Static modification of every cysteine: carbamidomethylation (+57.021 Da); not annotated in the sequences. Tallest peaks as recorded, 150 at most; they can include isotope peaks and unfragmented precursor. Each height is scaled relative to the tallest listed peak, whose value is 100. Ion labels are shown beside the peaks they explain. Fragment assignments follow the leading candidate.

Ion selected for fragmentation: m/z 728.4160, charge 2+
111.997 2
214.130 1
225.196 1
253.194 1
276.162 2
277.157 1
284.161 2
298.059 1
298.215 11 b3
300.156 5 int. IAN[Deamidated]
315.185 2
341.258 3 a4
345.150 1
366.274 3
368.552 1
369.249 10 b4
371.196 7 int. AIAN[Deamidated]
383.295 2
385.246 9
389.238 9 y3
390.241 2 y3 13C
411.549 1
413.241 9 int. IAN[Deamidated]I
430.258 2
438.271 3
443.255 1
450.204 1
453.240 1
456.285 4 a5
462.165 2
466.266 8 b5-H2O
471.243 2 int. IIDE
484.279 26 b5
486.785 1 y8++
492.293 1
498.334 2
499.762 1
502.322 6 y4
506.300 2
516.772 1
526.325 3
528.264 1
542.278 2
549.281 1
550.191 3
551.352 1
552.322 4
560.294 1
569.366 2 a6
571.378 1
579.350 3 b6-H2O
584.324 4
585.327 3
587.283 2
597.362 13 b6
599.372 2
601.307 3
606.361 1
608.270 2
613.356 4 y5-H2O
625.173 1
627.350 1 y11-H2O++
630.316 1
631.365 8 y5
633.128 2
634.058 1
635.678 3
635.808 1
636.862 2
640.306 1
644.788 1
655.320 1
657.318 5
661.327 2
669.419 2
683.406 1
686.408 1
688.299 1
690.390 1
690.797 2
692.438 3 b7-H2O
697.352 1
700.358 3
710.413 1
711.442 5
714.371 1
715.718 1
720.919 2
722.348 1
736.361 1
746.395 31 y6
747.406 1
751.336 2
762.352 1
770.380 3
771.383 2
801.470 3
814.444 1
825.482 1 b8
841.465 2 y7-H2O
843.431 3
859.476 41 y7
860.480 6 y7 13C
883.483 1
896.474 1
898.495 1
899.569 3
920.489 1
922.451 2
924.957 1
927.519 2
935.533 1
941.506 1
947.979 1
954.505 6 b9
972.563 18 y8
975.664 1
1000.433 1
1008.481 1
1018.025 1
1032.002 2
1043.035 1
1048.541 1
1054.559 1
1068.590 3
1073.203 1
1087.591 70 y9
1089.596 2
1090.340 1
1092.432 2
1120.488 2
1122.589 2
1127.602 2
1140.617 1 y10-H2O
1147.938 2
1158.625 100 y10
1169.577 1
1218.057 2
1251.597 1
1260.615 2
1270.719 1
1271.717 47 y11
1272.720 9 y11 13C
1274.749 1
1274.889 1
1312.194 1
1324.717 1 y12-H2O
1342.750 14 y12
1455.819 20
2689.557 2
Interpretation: IAIAN[Deamidated]IIDEIIEK
Confidence in the match: 0.99
Modified residues: deamidation on N5 | Mass error: -4.0 ppm | Matched intensity: 69% | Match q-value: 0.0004 | From protein: Apolipoprotein B-100 (APOB, P04114) | Protein positions: 2196-2208 | Taxon: Homo sapiens | Stretches of unproven order: I11-K13

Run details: The biological source of the sample is Homo sapiens. For digestion, trypsin was used. Mass spectrometer used: maXis.